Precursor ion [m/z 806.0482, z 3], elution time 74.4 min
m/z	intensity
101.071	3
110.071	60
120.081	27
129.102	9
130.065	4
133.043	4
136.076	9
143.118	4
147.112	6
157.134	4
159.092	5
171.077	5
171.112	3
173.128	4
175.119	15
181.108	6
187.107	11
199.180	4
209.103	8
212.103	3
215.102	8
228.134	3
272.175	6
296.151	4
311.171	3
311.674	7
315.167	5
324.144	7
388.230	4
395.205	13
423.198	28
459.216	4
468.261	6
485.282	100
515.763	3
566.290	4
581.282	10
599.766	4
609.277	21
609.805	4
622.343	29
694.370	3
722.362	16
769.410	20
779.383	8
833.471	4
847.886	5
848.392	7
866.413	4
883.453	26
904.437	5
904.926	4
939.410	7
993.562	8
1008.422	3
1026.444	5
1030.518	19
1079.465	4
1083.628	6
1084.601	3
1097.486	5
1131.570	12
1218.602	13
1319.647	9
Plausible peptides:
  DVAHWLGC[Carbamidomethyl]SATSTFNFHPNVR (0.99)
Modifications: carbamidomethylation on C8
Elemental formula: C107H154N32O31S
Precursor mass error: +2.0 ppm
Protein match: U5 small nuclear ribonucleoprotein 200 kDa helicase (SNRNP200, O75643)
Residues: 1499-1519
Protein's organism: Homo sapiens
Observed mass: 2415.123 Da
Annotated peaks: 110.071 [H immonium] | 120.081 [F immonium] | 133.043 [C(cam) immonium] | 143.118 [internal VA-CO] | 159.092 [W immonium] | 171.112 [internal VA] | 175.119 [y(1)] | 181.108 [internal AH-CO] | 187.107 [a(2)] | 209.103 [internal AH] | 212.103 [b(4)++] | 215.102 [b(2)] | 296.151 [internal HW-CO] | 311.171 [internal PNV] | 311.674 [y(5)++] | 324.144 [internal HW] | 388.230 [y(3)] | 395.205 [a(4)] | 423.198 [b(4)] | 468.261 [y(4)-NH3] | 485.282 [y(4)] | 515.763 [y(8)++] | 566.290 [y(9)++] | 581.282 [a(5)] | 599.766 [b(11)++] | 609.277 [b(5)] | 609.805 [y(10)++] | 622.343 [y(5)] | 694.370 [a(6)] | 722.362 [b(6)] | 769.410 [y(6)] | 779.383 [b(7)] | 847.886 [y(15)++] | 848.392 [y(15)++ iso1] | 883.453 [y(7)] | 904.437 [y(16)++] | 939.410 [b(8)] | 1026.444 [b(9)] | 1030.518 [y(8)] | 1079.465 [b(10)-H2O] | 1097.486 [b(10)] | 1131.570 [y(9)] | 1218.602 [y(10)] | 1319.647 [y(11)]

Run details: The sample is from Homo sapiens. Experimental condition: strain: VCaP; material: prostate cancer cell line. Enzyme used for proteolysis: trypsin. Fragmentation by HCD; spectra measured on Q Exactive Plus.